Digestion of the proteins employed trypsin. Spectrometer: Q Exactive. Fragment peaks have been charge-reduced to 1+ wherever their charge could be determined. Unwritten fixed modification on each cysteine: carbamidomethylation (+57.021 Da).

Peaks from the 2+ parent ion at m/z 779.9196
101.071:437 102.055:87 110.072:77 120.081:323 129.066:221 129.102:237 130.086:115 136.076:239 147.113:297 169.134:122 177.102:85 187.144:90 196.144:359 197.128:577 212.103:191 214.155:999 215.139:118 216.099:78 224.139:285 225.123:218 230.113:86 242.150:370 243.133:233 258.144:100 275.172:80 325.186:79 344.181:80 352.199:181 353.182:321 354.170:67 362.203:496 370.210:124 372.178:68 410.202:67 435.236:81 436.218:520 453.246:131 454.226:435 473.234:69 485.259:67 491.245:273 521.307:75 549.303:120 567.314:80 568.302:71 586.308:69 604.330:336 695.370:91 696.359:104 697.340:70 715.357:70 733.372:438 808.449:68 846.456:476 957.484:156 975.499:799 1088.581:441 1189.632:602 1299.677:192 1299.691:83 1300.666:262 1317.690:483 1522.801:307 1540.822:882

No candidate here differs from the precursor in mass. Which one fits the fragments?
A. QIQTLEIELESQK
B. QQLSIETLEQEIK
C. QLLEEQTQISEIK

QIQTLEIELESQK, labeled A. Totals of matched b and y ions: 13 for A, 3 for B and 3 for C.

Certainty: confident
Fragment matches:
m/z 147.113: y1
m/z 275.172: y2
m/z 362.203: y3
m/z 491.245: y4
m/z 604.330: y5
m/z 733.372: y6
m/z 846.456: y7
m/z 975.499: y8
m/z 1088.581: y9
m/z 1189.632: y10
m/z 1317.690: y11
m/z 242.150: b2
m/z 370.210: b3
m/z 129.102: y1-H2O
m/z 130.086: y1-NH3
m/z 258.144: y2-NH3
m/z 473.234: y4-H2O
m/z 715.357: y6-H2O
m/z 957.484: y8-H2O
m/z 1299.677: y11-H2O
m/z 1300.666: y11-NH3
m/z 224.139: b2-H2O
m/z 225.123: b2-NH3
m/z 352.199: b3-H2O
m/z 353.182: b3-NH3
m/z 453.246: b4-H2O
m/z 454.226: b4-NH3
m/z 567.314: b5-NH3
m/z 695.370: b6-H2O
m/z 696.359: b6-NH3
m/z 808.449: b7-H2O
m/z 101.071: a1
m/z 214.155: a2
m/z 187.144: internal TL-CO
m/z 197.128: internal TL-H2O
m/z 212.103: internal QT-H2O
m/z 215.139: internal TL
m/z 216.099: internal SQ
m/z 230.113: internal QT
m/z 243.133: internal LE
m/z 344.181: internal TLE
m/z 372.178: internal EIE
m/z 485.259: internal LEIE
m/z 102.055: imm. E